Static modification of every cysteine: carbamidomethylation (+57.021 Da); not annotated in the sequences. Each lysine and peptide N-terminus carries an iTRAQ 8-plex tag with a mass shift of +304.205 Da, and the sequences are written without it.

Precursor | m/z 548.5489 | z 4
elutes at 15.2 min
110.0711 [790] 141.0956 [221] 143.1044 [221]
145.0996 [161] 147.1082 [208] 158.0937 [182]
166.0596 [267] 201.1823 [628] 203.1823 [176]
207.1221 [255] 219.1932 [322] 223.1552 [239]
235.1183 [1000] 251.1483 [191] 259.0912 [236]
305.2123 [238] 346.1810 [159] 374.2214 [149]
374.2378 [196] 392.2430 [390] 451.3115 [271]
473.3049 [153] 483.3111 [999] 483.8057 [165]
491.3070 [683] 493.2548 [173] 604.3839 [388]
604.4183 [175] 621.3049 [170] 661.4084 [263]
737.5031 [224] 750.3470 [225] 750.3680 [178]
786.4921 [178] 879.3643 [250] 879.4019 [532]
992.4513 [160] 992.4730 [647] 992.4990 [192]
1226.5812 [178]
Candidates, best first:
1) KLDPHIEEQFGGGR 0.99
Modified residues: only the fixed ones
Theoretical neutral mass: 2190.2007 Da
Intensity explained: 32%
Fragment ions: [(110.0711, "imm H"), (158.0937, "y1-17"), (305.2123, "intact tag"), (346.1810, "y4"), (483.3111, "b3^2"), (483.8057, "b3^2 M+1"), (621.3049, "y6"), (737.5031, "b1"), (750.3470, "y7"), (992.4730, "y9"), (1226.5812, "y11")]

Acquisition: The sample analysed here came from Arachis hypogaea. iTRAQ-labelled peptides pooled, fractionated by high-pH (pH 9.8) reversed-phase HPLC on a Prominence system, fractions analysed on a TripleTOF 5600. Enzyme used for proteolysis: trypsin. The instrument used was TripleTOF 5600.